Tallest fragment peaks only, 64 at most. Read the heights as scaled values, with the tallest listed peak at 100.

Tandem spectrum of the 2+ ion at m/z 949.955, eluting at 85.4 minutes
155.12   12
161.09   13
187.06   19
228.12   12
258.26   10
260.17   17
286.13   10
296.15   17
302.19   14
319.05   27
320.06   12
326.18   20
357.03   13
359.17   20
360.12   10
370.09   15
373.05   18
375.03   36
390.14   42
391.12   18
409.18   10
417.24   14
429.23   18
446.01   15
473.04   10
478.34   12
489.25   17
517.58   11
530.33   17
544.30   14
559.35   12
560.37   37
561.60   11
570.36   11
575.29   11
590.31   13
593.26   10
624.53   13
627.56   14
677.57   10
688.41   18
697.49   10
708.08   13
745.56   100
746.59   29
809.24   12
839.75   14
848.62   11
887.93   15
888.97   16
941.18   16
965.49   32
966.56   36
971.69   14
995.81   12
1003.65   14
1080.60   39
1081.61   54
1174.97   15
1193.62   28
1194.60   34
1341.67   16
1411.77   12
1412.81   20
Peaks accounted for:
319.05,y3 +GSR
390.14,y4 +A
489.25,y5 +V
560.37,y6 +A
688.41,y7 +Q
745.56,y8 +G
965.49,y10 +GY
1080.60,y11 +D
1193.62,y12 +L
1411.77,y14 +AF
302.19,b3 +GMI
417.24,b4 +D
559.35,b6 +AA
161.09,a2
941.18,parent-H2O^2+
746.59,y8 13C
Best candidate: GMIDAAFLDGYGQAVAGSR
P(correct): 0.99
Modified residues: none; Chemical formula: C82H127N23O27S; Monoisotopic mass: 1897.8992 Da; Intensity explained: 37%; Backbone bonds with an ion: 13 of 18; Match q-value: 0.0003; From protein: Maltokinase (treS, A0A1S1P8L9); Precursor neutral mass: 1897.895 Da

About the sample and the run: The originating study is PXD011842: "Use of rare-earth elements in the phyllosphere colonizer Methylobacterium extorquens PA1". Sample species: Methylorubrum extorquens PA1. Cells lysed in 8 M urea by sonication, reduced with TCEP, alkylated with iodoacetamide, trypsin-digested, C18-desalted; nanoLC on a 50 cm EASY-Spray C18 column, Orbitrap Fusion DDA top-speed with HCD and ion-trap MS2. Sample conditions: strain: PA1; material: bacterial cells. Protein cleavage by trypsin. Mass spectrometer: Orbitrap Fusion. Fragmentation method: HCD. Fragments were measured at unit resolution, so match them within 0.5 m/z.